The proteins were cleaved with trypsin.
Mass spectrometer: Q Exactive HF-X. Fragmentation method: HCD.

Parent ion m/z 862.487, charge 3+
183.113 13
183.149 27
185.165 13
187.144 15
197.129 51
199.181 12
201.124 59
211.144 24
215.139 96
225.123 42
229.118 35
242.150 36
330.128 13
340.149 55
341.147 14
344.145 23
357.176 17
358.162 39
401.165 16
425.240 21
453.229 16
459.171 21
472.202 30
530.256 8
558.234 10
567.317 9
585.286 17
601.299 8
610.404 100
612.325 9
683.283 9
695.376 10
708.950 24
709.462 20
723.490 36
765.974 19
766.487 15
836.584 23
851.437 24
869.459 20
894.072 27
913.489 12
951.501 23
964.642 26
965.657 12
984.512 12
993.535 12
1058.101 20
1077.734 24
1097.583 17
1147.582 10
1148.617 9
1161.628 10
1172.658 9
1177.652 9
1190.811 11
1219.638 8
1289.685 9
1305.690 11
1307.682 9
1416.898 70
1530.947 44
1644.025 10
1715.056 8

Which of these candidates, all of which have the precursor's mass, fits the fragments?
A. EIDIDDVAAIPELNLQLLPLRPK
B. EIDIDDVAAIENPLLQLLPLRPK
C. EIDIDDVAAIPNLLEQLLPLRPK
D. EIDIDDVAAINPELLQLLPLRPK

Option D. b and y ions that find a matching peak: 11 for A, 12 for B, 10 for C and 14 for D.

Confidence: almost certain
Ions assigned: 610.40 [y5]; 723.49 [y6]; 836.58 [y7]; 964.64 [y8]; 1077.73 [y9]; 1190.81 [y10]; 1416.90 [y12]; 708.95 [y12^2]; 1530.95 [y13]; 765.97 [y13^2]; 1644.03 [y14]; 1715.06 [y15]; 1058.10 [y19^2]; 358.16 [b3]; 225.12 [b2-18]; 340.15 [b3-18]; 453.23 [b4-18]; 683.28 [b6-18]; 215.14 [a2]; 183.15 [LP-28 internal]; 201.12 [ID-28 internal]; 211.14 [LP internal]; 229.12 [ID internal]; 242.15 [LQ internal]; 330.13 [DDV internal]; 341.15 [NPE internal]; 344.15 [DID internal]; 357.18 [DVAA internal]; 401.17 [DDVA internal]; 459.17 [DIDD internal]